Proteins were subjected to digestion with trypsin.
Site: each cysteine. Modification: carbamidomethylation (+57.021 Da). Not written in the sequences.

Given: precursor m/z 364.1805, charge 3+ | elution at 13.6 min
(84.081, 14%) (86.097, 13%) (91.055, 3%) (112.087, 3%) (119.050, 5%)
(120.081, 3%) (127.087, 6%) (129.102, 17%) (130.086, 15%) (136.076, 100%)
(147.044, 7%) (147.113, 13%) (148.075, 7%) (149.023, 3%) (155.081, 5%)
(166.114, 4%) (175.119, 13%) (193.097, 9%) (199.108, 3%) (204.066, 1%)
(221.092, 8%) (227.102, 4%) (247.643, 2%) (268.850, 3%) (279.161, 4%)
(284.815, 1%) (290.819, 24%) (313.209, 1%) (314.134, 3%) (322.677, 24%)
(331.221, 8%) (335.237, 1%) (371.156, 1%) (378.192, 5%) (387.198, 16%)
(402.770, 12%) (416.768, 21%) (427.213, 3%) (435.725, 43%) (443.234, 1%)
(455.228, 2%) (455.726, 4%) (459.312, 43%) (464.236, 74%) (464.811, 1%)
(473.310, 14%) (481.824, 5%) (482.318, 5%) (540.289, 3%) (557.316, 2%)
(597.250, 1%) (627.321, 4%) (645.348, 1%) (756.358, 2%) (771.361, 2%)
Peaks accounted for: y1 +R = 175.12, y2 +R = 331.22, y2^2 = 166.11, y4 +PE = 557.32, y4^2 = 279.16, y5^2 +S = 322.68, y6^2 +E = 387.20, y7^2 +P = 435.73, y7^3 = 290.82, y8^2 +G = 464.24, b2 +YG = 221.09, y2-18 = 313.21, y3-17 = 443.23, y4-17 = 540.29, y5-17 = 627.32, y6-17 = 756.36, y6-18^2 = 378.19, y7-17^2 = 427.21, y8-18^2 = 455.23, y8-17^2 = 455.73, a2 = 193.10, int. GP-28 = 127.09, int. GP = 155.08, int. PE-28 = 199.11, int. PE = 227.10, int. PES = 314.13, int. GPES = 371.16, Imm-R-17 = 112.09, Imm-Y = 136.08
Proposed sequence: YGPESPERR 99%
Elemental formula: C46H71N15O16
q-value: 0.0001
Source protein: Ectonucleotide pyrophosphatase/phosphodiesterase family member 7 (ENPP7, Q6UWV6)
Species: Homo sapiens
Observed mass: 1089.520 Da